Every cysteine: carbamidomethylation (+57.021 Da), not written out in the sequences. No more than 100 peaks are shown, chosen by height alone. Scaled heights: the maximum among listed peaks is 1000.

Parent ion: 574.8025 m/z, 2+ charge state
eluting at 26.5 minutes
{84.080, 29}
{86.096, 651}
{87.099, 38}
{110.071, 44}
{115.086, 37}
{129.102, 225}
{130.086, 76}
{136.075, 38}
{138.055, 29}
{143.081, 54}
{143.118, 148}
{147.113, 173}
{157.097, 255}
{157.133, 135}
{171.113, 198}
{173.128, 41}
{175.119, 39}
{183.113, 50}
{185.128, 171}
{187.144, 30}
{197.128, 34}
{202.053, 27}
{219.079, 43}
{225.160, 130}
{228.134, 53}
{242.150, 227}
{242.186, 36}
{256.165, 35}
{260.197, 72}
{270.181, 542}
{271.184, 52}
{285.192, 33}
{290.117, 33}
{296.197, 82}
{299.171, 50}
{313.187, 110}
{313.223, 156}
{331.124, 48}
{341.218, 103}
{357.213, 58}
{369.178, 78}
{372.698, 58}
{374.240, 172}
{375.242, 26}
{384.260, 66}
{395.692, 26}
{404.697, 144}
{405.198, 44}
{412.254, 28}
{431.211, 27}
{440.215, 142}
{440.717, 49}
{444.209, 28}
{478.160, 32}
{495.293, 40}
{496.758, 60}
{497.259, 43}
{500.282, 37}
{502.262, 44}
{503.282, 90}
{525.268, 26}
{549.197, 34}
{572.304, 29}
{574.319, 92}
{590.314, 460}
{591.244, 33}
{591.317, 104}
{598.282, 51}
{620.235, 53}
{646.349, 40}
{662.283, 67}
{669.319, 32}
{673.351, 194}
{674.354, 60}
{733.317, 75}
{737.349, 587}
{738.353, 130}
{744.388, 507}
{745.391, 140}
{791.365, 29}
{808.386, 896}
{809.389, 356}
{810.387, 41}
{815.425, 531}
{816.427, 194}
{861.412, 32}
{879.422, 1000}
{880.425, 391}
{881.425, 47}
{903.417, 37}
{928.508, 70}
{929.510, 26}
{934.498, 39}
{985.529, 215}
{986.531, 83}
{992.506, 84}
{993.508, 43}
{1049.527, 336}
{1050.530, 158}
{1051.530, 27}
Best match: VGLAAM[+15.9949]SENIK
Confidence: 99%
Modifications: oxidation on M6
Calculated mass: 1147.5907 Da
Precursor error: -0.2 ppm
Cleavages seen: 10 of 10
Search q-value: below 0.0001
Source protein: Secretion protein (CTM53_06745, A0AAJ3RT95)
Protein's organism: Prevotella intermedia
Assigned peaks: 84.08 = imm(K-17), 86.10 = imm(L/I), 87.10 = imm(L/I) M+1, 115.09 = int(AA-28), 129.10 = a2, 130.09 = y1-17, 143.08 = int(AA), 143.12 = int(GL-28), 147.11 = y1, 157.10 = b2, 157.13 = int(LA-28), 171.11 = int(GL), 185.13 = int(LA), 219.08 = int(AM[+15.9949]), 228.13 = int(NI), 242.15 = int(GLA), 242.19 = a3, 256.17 = int(LAA), 260.20 = y2, 270.18 = b3, 271.18 = b3 M+1, 290.12 = int(AAM[+15.9949]), 313.19 = int(GLAA), 313.22 = a4, 331.12 = int(SEN), 341.22 = b4, 357.21 = y3-17, 369.18 = y6^2, 372.70 = y7-64^2, 374.24 = y3, 375.24 = y3 M+1, 384.26 = a5, 395.69 = y7-18^2, 404.70 = y7^2, 405.20 = y7^2 M+1, 412.25 = b5, 431.21 = y8-18^2, 440.22 = y8^2, 440.72 = y8^2 M+1, 444.21 = int(SENI), 478.16 = int(M[+15.9949]SEN), 495.29 = b6-64, 496.76 = y9^2, 497.26 = y9^2 M+1, 503.28 = y4, 525.27 = y10^2, 572.30 = y5-18, 590.31 = y5, 591.32 = y5 M+1, 673.35 = y6-64, 674.35 = y6-64 M+1, 737.35 = y6, 738.35 = y6 M+1, 744.39 = y7-64, 745.39 = y7-64 M+1, 791.37 = y7-17, 808.39 = y7, 809.39 = y7 M+1, 810.39 = y7 M+2, 815.43 = y8-64, 816.43 = y8-64 M+1, 861.41 = y8-18, 879.42 = y8, 880.43 = y8 M+1, 881.43 = y8 M+2, 928.51 = y9-64, 929.51 = y9-64 M+1, 985.53 = y10-64, 986.53 = y10-64 M+1, 992.51 = y9, 993.51 = y9 M+1, 1049.53 = y10, 1050.53 = y10 M+1, 1051.53 = y10 M+2

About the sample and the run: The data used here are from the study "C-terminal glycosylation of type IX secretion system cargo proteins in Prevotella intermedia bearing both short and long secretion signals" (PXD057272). The sample derives from Prevotella intermedia ATCC 25611 = DSM 20706. Digested with trypsin. The mass spectrometer was Orbitrap Fusion Lumos.